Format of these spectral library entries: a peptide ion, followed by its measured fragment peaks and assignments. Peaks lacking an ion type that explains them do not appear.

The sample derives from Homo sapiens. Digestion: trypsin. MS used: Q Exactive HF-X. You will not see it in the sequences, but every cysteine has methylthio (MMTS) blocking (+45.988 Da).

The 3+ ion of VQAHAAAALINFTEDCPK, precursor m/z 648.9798
833.462 999 <b(9)>
720.378 823 <b(8)>
999.387 592 <y(8)>
738.279 539 <y(6)>
885.347 403 <y(7)>
120.081 307 <Imm-F>
244.165 232 <y(2)>
637.230 190 <y(5)>
982.370 185 <y(8)-NH3>
946.553 144 <b(10)>
393.161 141 <y(3)>
228.135 137 <b(2)>
234.123 114 <int NF-CO>
508.188 111 <y(4)>
1060.578 106 <b(11)>
1112.474 92 <y(9)>
507.265 84 <b(5)>
578.305 83 <b(6)>
805.462 74 <a(9)>
1095.449 70 <y(9)-NH3>
360.691 64 <b(8)++>
227.139 55 <y(2)-NH3>
147.112 54 <y(1)>
417.233 52 <b(9)++>
473.776 52 <b(10)++>
129.102 49 <y(1)-H2O>
262.118 49 <int NF>
604.334 47 <b(12)++>
692.380 45 <a(8)>
981.379 43 <y(8)-H2O>
226.154 35 <y(2)-H2O>
Match confidence: 99%